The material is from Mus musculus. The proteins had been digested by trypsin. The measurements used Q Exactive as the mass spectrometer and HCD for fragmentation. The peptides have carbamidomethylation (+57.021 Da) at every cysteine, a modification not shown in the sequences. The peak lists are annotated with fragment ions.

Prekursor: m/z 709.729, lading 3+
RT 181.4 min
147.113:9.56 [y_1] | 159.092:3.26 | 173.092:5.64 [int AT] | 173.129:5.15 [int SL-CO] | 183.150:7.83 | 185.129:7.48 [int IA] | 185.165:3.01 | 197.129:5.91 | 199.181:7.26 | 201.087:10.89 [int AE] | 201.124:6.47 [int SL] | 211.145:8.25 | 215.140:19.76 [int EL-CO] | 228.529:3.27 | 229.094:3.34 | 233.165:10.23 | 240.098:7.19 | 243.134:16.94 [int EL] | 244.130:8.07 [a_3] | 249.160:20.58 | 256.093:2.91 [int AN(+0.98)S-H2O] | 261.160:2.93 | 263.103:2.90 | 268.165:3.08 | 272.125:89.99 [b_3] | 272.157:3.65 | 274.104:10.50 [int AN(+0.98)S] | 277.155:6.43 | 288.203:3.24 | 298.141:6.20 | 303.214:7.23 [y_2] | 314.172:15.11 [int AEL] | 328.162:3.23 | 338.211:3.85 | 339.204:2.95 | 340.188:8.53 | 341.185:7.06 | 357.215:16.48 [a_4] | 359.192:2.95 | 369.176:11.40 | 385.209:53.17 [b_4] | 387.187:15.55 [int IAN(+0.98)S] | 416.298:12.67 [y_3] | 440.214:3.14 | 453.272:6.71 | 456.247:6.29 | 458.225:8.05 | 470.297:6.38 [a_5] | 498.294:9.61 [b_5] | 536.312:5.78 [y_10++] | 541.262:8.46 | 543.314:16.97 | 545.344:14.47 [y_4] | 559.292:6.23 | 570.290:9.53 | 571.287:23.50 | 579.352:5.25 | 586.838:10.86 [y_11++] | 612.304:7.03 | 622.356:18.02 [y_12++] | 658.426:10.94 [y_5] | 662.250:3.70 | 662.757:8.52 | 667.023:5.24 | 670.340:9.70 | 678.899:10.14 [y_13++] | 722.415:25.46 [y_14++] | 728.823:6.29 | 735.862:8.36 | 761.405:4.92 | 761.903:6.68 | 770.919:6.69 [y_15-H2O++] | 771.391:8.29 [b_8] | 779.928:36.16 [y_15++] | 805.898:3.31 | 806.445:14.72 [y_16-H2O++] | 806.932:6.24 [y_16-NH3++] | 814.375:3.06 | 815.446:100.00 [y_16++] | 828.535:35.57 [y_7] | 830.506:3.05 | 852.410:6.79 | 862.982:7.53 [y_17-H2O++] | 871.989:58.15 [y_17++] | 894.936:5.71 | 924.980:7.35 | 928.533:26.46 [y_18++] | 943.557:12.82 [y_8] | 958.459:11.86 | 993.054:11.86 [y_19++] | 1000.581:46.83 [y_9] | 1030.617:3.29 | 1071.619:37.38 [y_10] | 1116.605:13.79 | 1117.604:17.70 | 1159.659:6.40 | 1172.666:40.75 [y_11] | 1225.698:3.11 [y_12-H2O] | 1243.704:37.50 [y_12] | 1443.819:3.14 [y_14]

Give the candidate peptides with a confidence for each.
AAELIAN(+0.98)SLATAGDGLIELRK (high)

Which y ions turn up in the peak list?
y1, y2, y3, y4, y5, y7, y8, y9, y10, y11, y12, y13, y14, y15, y16, y17, y18 and y19.

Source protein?
Prohibitin 1 (Phb1, P67778), residues 220 to 240; the same sequence is also encoded elsewhere (other genes: 1).

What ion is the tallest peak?
The peak at m/z 815.446 belongs to y_16++, i.e. the last 16 residues (ANSLATAGDGLIELRK), charge 2+.

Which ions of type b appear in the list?
b3, b4, b5 and b8.